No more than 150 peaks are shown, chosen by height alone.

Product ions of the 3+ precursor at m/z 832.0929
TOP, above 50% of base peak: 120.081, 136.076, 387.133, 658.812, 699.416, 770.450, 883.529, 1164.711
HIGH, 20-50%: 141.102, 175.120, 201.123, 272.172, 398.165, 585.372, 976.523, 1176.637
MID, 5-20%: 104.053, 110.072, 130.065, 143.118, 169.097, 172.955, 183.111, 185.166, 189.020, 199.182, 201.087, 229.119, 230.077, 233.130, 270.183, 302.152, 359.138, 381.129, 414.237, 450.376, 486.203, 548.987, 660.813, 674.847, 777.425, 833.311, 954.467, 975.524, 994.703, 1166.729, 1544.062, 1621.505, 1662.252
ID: DGGVSVFSATDYMPAILANPLTVR [fairly high, 90%]
PTMs: none
Molecular formula: C111H176N28O35S
Explained intensity: 55%
Bonds covered: 7 of 23
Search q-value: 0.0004
Organism: Trypanosoma brucei
Identified fragments: Imm-M (104.053), Imm-F (120.081), Imm-Y (136.076), int(PA-CO) (141.102), int(PA) (169.097), y1 (175.120), int(TV-H2O) (183.111), int(TV) (201.123), b3 (230.077), b5-H2O (398.165), y5 (585.372), y6 (699.416), y7 (770.450), y8 (883.529), y11 (1164.711)

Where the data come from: Derived from Trypanosoma brucei. Experimental condition: material: cells; time: bloodstream form. The proteins underwent trypsin digestion. Acquisition instrument: Q Exactive. Processing: isotope clusters collapsed and converted to charge 1; other peaks left as measured.